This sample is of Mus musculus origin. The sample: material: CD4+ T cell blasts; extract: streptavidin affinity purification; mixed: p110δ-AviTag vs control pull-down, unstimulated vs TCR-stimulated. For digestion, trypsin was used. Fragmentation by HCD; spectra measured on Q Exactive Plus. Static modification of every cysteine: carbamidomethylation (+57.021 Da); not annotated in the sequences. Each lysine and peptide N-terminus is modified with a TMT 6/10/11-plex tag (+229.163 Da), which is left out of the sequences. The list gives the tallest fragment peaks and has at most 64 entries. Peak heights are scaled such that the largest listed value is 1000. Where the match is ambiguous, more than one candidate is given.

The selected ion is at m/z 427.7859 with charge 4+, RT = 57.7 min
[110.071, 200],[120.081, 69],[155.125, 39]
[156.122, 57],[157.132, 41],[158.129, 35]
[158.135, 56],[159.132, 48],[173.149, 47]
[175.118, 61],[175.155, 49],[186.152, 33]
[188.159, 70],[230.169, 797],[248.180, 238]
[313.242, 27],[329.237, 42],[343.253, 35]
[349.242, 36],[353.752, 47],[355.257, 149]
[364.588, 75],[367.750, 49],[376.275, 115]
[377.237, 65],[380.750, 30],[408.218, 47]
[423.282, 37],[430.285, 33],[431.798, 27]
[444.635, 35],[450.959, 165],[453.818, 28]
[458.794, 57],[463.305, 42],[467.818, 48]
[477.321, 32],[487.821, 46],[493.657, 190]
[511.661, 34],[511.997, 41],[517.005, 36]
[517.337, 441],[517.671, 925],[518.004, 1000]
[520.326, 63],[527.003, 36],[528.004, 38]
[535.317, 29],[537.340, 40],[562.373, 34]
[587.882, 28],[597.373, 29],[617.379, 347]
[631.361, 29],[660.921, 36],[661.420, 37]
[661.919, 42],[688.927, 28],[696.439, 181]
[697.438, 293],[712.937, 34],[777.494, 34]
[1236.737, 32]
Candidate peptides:
1. FKKPGSK (prob. 90%)
PTMs: only the fixed ones | Precursor mass error: -4.3 ppm | Intensity explained: 25% | Bonds covered: 6 of 6 | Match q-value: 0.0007 | Residues the ladder does not order: none
Ions assigned: 230.169 [intact tag] | 617.379 [y4] | 376.275 [y1] | 364.588 [b3+++] | 120.081 [F immonium] | 377.237 [b1] | 520.326 [y3] | 367.750 [b2++] | 487.821 [y5++] | 463.305 [y2] | 423.282 [prec-H2O++++] | 349.242 [a1] | 444.635 [y6+++]